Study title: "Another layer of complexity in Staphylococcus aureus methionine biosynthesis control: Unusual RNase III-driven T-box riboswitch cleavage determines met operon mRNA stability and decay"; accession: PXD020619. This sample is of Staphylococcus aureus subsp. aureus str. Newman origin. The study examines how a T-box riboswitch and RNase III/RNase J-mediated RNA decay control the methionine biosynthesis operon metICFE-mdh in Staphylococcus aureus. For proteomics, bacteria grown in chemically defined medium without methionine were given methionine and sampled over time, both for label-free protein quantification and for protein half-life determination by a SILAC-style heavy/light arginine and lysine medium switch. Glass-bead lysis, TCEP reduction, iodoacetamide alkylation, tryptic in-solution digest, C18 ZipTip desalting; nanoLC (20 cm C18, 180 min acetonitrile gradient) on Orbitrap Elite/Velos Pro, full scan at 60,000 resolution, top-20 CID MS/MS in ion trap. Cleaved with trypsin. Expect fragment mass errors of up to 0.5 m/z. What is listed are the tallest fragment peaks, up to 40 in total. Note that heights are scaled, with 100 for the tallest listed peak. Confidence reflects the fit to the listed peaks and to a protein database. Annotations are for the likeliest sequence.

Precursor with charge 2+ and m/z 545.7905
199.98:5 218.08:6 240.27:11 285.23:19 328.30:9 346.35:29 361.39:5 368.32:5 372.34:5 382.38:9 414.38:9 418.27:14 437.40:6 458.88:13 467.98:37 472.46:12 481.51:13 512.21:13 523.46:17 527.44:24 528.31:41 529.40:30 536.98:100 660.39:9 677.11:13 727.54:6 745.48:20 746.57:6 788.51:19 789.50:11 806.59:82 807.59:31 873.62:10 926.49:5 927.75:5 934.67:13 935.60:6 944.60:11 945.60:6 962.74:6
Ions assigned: y2 (218.08), y3 (346.35), y7 (806.59), y8 (934.67), y8 2+ (467.98), b2 (285.23), b3 (414.38), b6 (745.48), b7 (873.62), b7 2+ (437.40), b8 (944.60), y3-H2O (328.30), y6-NH3 (660.39), y7-H2O (788.51), y8-H2O 2+ (458.88), b6-H2O (727.54), b8-H2O (926.49), b8-NH3 (927.75), precursor-H2O 2+ (536.98), b6 isotope (746.57), y7-H2O isotope (789.50), y7 isotope (807.59), y8 isotope (935.60), b8 isotope (945.60)
Best candidate: [Carbamidomethyl]-VKEESDKAK
Conf.: fairly high
Molecular formula: C45H79N13O18 | Calculated mass: 1089.5666 Da | Explained intensity: 68% | Cleavages seen: 6 of 8 | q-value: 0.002 | Species: Staphylococcus aureus | Measured neutral mass: 1089.566 Da